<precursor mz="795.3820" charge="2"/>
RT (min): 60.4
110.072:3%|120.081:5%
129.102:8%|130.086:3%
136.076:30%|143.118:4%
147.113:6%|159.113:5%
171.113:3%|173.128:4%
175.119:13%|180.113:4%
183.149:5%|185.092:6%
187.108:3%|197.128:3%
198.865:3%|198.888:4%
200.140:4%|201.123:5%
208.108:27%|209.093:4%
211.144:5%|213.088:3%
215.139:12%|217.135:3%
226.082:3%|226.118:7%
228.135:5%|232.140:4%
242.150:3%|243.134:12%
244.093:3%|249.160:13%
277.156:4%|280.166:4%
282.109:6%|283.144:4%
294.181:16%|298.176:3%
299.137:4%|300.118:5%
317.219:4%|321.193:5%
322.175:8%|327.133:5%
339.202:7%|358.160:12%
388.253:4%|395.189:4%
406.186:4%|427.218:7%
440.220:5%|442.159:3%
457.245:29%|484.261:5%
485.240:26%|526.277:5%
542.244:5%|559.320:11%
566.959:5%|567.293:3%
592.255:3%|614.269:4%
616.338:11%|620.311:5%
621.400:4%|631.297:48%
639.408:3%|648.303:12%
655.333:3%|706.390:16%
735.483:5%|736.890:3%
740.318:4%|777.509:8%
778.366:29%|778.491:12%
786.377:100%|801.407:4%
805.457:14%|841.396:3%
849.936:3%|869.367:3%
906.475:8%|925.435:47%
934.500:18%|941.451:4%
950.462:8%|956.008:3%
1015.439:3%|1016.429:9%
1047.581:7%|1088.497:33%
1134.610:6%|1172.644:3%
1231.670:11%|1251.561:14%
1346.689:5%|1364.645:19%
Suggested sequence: QPLYYFFPQAC[+57.0215]R (high, 99%)
PTMs: carbamidomethylation on C11 | Elemental formula: C76H104N18O18S | Theoretical neutral mass: 1588.7497 Da | Precursor error: -0.1 ppm | Bond coverage: 8 of 11 | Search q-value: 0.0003 | From protein: Scavenger receptor class B member 1 (PSYICH_LOCUS8314, A0A9P0CXF2) | Species: Psylliodes chrysocephalus | Observed mass: 1588.749 Da | Stretches of unproven order: Q1-P2, P8-Q9, A10-C11
Assigned peaks: 786.38 precursor-H2O++, 631.30 y5, 925.44 y7, 1088.50 y8, 136.08 immonium Y, 778.37 y6, 208.11 b2-H2O, 485.24 b4-NH3, 1364.65 y10, 1251.56 y9, 249.16 int LY-CO, 175.12 y1, 648.30 b5-NH3, 322.18 b3-NH3, 339.20 b3, 226.12 b2, 120.08 immonium F, 183.15 int PL-CO, 327.13 int YY, 211.14 int PL, 321.19 b3-H2O, 440.22 int LYY, 614.27 y5-NH3, 299.14 int YY-CO, 209.09 b2-NH3, 941.45 b7-H2O, 277.16 int LY, 406.19 y3
Likely interfering peptide: LEDPSLEVFGNAGLK (2+, m/z 794.92): 147.11 y1, 243.13 b2, 317.22 y3, 358.16 b3, 388.25 y4, 542.24 b5, 559.32 y6, 655.33 b6, 706.39 y7, 805.46 y8, 934.50 y9, 1047.58 y10, 1134.61 y11, 1231.67 y12, 1346.69 y13

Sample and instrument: Species: Psylliodes chrysocephalus. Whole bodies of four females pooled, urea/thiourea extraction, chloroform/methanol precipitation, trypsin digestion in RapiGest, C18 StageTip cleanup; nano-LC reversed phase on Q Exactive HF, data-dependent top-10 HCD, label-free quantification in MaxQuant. Experimental condition: material: whole body, adult females (pool of 4). Protease used: trypsin. Fragment ions were generated by HCD.